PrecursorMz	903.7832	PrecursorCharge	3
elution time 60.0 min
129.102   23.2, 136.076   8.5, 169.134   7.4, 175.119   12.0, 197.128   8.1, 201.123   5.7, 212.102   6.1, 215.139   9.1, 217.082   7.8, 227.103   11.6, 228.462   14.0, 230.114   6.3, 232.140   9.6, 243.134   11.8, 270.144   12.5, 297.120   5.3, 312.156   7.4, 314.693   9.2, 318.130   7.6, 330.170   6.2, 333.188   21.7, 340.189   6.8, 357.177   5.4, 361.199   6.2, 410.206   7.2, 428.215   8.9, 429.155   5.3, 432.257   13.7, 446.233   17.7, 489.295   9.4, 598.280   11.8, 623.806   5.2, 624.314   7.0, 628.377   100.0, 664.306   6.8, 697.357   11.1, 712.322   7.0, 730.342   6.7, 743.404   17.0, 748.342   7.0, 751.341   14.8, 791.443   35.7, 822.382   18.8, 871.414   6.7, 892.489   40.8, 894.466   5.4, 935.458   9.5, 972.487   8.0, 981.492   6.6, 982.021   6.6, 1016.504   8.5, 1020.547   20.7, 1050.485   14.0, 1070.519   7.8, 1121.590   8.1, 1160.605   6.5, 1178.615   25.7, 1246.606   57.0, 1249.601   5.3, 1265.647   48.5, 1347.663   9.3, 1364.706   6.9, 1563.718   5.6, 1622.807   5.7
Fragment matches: 175.12 (y1 +R), 232.14 (y2 +G), 333.19 (y3 +T), 432.26 (y4 +V), 628.38 (y6 +PV), 314.69 (y6++), 791.44 (y7 +Y), 892.49 (y8 +T), 1020.55 (y9 +Q), 1121.59 (y10 +T), 1178.62 (y11 +G), 1265.65 (y12 +S), 1364.71 (y13 +V), 1622.81 (y16 +GSN), 981.49 (y19++ +PEL), 748.34 (b8), 1160.61 (y11-H2O), 972.49 (y19-H2O++), 270.14 (b3-H2O), 357.18 (b4-H2O), 428.22 (b5-H2O), 730.34 (b8-H2O), 169.13 (int(PV-CO)), 197.13 (int(PV)), 201.12 (int(SL)), 212.10 (int(NP)), 215.14 (int(EL-CO)), 227.10 (int(PE)), 230.11 (int(TQ)), 243.13 (int(EL)), 340.19 (int(PEL)), 598.28 (int(PELGSN)), 136.08 (imm(Y))
Best candidate: SSLSASTNPELGSNVSGTQTYPVVTGR
Certainty: 99%
Modifications: none
Molecular formula: C113H185N33O44
Monoisotopic mass: 2708.3253 Da
Bond coverage: 14 of 26
Source protein: Paired box protein Pax-2 (PAX2, Q02962)
Taxon: Homo sapiens
Observed mass: 2708.328 Da
Residues whose order the peaks leave open: S1-N8, P9-L11, G12-N14, P22-V23

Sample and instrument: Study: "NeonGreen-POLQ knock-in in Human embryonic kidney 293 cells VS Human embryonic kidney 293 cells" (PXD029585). Origin (species): Homo sapiens. Pull-down of endogenously NeonGreen-tagged DNA polymerase theta (Polθ) from nuclear extracts of HEK-293T knock-in cells to identify its binding partners, compared with the same beads incubated in extracts of untagged parental HEK cells. The study addresses how Polθ repairs DNA double-strand breaks in mitosis and interacts with homologous recombination proteins; three independent experiments were analysed. The sample: strain: HEK-293T; material: nuclear extract; extract: mNeonGreen-Trap immunoprecipitation. The protease used was trypsin. Measured on Orbitrap Exploris 480 (HCD).